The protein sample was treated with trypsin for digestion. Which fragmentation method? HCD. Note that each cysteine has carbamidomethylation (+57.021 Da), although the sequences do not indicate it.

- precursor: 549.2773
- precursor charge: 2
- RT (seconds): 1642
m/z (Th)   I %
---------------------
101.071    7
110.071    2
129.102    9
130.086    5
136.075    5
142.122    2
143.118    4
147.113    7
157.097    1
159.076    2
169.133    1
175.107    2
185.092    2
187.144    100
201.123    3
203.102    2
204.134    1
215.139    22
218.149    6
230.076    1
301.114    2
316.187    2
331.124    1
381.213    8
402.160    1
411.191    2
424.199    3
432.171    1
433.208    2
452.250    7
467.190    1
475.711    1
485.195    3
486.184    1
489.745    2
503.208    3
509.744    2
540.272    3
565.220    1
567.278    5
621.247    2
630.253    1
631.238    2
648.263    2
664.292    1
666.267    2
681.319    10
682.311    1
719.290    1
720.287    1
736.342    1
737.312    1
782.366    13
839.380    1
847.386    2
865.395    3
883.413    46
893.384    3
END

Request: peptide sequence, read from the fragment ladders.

The 2+ precursor ion, m/z 549.2773, has neutral mass 1096.540 Da.

Series: y; read from: C-terminus; start: water plus a proton (19.018):
y1 147.113: +128.095 = K
y2 218.149: +71.036 = A
y3 381.213: +163.064 = Y
y4 452.250: +71.037 = A
y5 567.278: +115.028 = D
y6 681.319: +114.041 = N
y7 782.366: +101.047 = T
y8 883.413: +101.047 = T
From the final y ion to the whole peptide (MH+): 214.13 = a gap, perhaps L/I + T

b ions read from the N-terminal end; the starting point is a proton (1.007):
b2 215.139: +214.132 = a gap, perhaps L/I + T
b3 316.187: +101.048 = T

From these steps alone: <214.132>TTNDAYAK.

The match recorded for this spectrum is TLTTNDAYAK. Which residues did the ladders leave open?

214.132: TL, 214.132 by calculation
Total: 1096.540 Da calculated, 1096.540 Da from the precursor.

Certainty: 99%
Fragment annotation: 129.102 y1-H2O | 130.086 y1-NH3 | 136.075 imm(Y) | 147.113 y1 | 175.107 int TT-CO | 185.092 int TT-H2O | 187.144 a2 | 201.123 y2-NH3 | 203.102 int TT | 215.139 b2 | 218.149 y2 | 230.076 int ND | 301.114 int NDA | 316.187 b3 | 331.124 int TND | 381.213 y3 | 402.160 int TNDA | 432.171 int TTND | 433.208 y8-H2O^2 | 452.250 y4 | 489.745 y9-H2O^2 | 540.272 precursor-H2O^2 | 567.278 y5 | 664.292 y6-NH3 | 681.319 y6 | 782.366 y7 | 883.413 y8